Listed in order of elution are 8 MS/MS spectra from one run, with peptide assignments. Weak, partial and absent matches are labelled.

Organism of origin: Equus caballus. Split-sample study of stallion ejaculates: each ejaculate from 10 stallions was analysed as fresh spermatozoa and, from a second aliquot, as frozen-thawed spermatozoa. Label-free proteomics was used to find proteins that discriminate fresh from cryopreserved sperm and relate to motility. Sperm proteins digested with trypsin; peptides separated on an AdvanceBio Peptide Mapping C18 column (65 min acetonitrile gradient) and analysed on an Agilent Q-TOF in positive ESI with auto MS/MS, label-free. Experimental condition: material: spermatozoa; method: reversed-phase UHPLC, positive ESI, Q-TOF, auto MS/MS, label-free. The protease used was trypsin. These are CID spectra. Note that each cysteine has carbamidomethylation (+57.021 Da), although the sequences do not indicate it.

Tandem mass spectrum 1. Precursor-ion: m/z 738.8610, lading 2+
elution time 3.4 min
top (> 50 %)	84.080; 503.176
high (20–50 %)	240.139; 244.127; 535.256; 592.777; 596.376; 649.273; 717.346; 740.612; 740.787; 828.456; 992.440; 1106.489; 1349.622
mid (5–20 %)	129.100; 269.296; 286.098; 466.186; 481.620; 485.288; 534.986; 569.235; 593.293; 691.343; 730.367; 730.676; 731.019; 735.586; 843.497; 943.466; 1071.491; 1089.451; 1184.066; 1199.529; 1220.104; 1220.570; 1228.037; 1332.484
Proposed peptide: KEINETIDGSENK (probable)
Chemical formula: C60H101N17O26 | Matched intensity: 41%
Peak labels: {"84.080": "imm K-NH3", "992.440": "y9", "1106.489": "y10", "535.256": "b10-H2O++", "649.273": "y6", "244.127": "y2-NH3", "129.100": "y1-H2O", "943.466": "b8", "1199.529": "b11-NH3", "1089.451": "y10-NH3"}

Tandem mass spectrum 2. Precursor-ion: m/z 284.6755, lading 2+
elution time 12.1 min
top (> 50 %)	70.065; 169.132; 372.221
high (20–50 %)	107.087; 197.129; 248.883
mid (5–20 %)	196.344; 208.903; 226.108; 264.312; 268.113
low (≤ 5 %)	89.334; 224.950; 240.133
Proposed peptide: none found

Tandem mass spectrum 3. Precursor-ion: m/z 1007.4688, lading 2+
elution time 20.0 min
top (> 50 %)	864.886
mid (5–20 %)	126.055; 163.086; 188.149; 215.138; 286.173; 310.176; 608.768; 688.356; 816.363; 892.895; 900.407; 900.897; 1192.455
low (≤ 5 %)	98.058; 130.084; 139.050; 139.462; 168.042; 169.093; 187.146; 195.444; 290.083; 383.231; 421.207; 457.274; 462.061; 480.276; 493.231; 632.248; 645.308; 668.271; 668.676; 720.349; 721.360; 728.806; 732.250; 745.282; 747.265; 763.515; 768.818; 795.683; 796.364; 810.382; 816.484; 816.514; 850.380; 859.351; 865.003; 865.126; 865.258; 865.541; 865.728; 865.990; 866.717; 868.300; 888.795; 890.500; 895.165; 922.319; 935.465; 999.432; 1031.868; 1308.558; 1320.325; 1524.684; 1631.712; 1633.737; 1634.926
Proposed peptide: TLAPPPEALDCPTCCLAK (probable)
Chemical formula: C85H140N22O28S3 | Matched intensity: 49%
Peak labels: {"864.886": "y15++", "286.173": "b3", "816.363": "y14++", "900.407": "y16++", "215.138": "b2", "688.356": "b7-H2O", "187.146": "a2", "890.500": "b9", "1631.712": "y14", "480.276": "b5", "421.207": "PPPE internal", "383.231": "b4", "1308.558": "y11", "632.248": "PTCCL internal"}

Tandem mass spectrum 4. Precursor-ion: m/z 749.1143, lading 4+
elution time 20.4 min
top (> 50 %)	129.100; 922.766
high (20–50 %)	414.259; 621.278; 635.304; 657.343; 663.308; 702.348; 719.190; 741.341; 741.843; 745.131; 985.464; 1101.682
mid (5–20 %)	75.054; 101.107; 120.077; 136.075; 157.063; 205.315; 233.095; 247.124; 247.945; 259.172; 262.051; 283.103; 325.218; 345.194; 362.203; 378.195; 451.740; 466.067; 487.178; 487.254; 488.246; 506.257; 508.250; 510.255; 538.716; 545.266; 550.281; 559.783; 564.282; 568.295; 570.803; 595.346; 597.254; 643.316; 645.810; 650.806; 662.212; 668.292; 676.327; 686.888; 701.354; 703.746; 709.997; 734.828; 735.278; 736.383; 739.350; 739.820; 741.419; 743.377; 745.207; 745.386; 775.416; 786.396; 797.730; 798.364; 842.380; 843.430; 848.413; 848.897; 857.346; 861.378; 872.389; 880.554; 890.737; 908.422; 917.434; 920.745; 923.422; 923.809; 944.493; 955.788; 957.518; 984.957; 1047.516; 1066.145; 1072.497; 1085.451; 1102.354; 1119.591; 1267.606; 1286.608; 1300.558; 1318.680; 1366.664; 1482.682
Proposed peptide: KVPATEHMIQYTLPDGQEIHLCQER (probable)
Chemical formula: C129H205N37O41S2 | Matched intensity: 20%
Peak labels: {"922.766": "y23+++", "741.843": "y12++ iso1", "985.464": "y16-NH3++", "635.304": "y10++", "741.341": "y12++", "955.788": "y24+++", "984.957": "y16-H2O++", "842.380": "y6", "848.413": "y14++", "568.295": "b10++", "136.075": "imm Y", "559.783": "b10-NH3++", "745.386": "b7-H2O", "325.218": "b3", "101.107": "a1"}

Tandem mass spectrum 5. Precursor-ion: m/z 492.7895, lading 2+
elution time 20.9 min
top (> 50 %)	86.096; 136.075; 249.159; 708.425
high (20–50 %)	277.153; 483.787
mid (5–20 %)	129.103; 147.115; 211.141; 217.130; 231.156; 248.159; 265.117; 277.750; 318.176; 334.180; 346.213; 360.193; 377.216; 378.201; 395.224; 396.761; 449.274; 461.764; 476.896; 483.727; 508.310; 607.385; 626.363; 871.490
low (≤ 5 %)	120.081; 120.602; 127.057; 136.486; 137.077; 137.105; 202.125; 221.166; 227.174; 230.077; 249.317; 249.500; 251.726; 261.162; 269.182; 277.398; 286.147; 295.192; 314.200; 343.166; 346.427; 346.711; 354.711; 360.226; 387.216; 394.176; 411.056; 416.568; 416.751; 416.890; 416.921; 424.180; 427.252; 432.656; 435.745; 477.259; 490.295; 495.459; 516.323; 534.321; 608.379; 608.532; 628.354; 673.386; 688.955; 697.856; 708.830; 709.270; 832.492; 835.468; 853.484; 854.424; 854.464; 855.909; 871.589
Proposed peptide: LYTVIFTK (secure)
Chemical formula: C49H77N9O12 | Matched intensity: 69%
Peak labels: {"86.096": "imm L/I", "249.159": "a2", "136.075": "imm Y", "708.425": "y6", "483.787": "prec-H2O++", "277.153": "b2", "871.490": "y7", "508.310": "y4", "607.385": "y5", "360.193": "b3-H2O", "395.224": "y3", "129.103": "y1-H2O", "147.115": "y1", "378.201": "b3", "248.159": "y2", "377.216": "y3-H2O", "265.117": "YT internal", "853.484": "y7-H2O", "360.226": "VIF internal", "120.081": "imm F", "295.192": "y5-H2O++", "354.711": "y6++", "854.464": "y7-NH3", "490.295": "y4-H2O", "137.077": "imm Y iso1"}

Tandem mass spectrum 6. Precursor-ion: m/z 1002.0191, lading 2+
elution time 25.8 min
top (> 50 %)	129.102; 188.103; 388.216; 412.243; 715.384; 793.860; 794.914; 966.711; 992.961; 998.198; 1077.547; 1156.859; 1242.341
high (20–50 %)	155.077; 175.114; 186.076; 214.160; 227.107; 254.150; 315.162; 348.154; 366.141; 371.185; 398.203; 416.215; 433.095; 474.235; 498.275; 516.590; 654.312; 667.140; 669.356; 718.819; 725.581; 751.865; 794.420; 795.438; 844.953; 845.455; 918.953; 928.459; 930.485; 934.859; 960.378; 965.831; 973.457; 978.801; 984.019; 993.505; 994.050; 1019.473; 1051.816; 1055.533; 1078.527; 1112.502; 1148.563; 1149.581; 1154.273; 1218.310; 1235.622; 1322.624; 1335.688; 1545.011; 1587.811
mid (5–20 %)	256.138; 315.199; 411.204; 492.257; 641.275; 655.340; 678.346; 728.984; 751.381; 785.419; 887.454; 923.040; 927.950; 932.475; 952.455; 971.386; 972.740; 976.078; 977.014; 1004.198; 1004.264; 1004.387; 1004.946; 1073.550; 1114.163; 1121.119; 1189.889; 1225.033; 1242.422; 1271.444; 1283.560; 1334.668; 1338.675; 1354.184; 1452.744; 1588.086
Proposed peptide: LSNTPGVVSAFSTIMSVHR (probable)
Chemical formula: C87H143N25O27S | Matched intensity: 21%
Peak labels: {"1077.547": "y9", "388.216": "a4", "669.356": "b7", "845.455": "y16++ iso1", "1235.622": "y11", "1055.533": "b11-H2O", "1587.811": "y15", "398.203": "b4-H2O", "794.420": "y15++", "315.162": "b3", "844.953": "y16++", "930.485": "y8", "993.505": "prec-NH3++", "498.275": "y4", "416.215": "b4", "1073.550": "b11", "1334.668": "y12", "785.419": "y15-H2O++"}

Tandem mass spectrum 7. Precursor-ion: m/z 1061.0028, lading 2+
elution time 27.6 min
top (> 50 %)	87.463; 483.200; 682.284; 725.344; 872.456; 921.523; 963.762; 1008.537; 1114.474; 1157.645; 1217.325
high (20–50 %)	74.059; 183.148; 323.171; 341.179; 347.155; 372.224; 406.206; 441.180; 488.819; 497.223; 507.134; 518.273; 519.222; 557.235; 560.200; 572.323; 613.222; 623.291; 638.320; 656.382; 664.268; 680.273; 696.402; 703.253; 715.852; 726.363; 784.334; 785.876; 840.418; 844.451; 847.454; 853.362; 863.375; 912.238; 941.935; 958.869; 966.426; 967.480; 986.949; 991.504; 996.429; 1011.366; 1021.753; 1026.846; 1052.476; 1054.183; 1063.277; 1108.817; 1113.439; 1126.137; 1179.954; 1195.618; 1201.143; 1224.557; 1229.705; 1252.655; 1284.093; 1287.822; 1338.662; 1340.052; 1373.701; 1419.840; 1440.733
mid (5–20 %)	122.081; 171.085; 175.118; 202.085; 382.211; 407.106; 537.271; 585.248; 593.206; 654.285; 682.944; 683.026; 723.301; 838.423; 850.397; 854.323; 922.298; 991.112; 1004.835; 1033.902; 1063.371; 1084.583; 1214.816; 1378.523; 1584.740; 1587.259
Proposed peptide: LGSTCYTSGWGLISTFTNR (probable)
Chemical formula: C93H141N25O30S | Matched intensity: 20%
Peak labels: {"1008.537": "y9", "682.284": "b6", "725.344": "y6", "519.222": "b5", "1338.662": "y12", "638.320": "y5", "991.504": "y9-NH3", "1113.439": "b10", "664.268": "b6-H2O", "74.059": "imm T", "341.179": "b4-H2O", "1052.476": "prec-NH3++", "537.271": "y4", "838.423": "y7", "654.285": "a6", "175.118": "y1", "1584.740": "b15"}

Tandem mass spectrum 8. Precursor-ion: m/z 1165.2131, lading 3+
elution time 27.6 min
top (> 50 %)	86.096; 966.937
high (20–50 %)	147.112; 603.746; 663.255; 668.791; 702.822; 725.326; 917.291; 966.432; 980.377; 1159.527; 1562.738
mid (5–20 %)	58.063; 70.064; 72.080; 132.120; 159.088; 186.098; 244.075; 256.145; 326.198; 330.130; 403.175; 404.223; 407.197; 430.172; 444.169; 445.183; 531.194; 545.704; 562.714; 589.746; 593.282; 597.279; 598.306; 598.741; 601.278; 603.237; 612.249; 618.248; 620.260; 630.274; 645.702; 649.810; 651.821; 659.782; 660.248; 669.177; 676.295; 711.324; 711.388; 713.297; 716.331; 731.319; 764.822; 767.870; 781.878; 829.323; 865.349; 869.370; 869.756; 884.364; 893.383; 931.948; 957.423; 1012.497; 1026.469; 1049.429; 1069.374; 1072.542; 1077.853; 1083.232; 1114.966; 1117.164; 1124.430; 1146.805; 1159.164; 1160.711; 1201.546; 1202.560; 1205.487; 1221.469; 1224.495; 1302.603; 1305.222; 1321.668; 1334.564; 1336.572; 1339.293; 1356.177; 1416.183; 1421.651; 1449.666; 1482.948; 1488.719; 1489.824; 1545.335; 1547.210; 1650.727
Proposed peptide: TYHTCTTDGSVLLIPWCSVTPDYDLHGAWK (secure)
Chemical formula: C157H229N39O48S2 | Matched intensity: 45%
Peak labels: {"86.096": "imm L/I", "1562.738": "b14", "966.432": "y16++", "725.326": "b13++", "668.791": "b12++", "980.377": "b8", "663.255": "b5", "147.112": "y1", "1159.527": "prec-NH3+++", "1336.572": "b12", "1302.603": "y11", "659.782": "b12-H2O++", "603.237": "b11-H2O++", "1124.430": "b10", "531.194": "PWCS internal", "716.331": "b13-H2O++", "444.169": "PWC internal", "404.223": "y3", "711.388": "y6", "1416.183": "y25++", "601.278": "y10++", "1449.666": "b13", "159.088": "imm W", "612.249": "b11++", "1205.487": "b11-H2O", "865.349": "b7", "1201.546": "y10", "70.064": "imm P", "562.714": "b10++", "957.423": "y16-H2O++", "651.821": "y11++", "598.306": "y5", "72.080": "imm V", "1488.719": "y13", "781.878": "b14++"}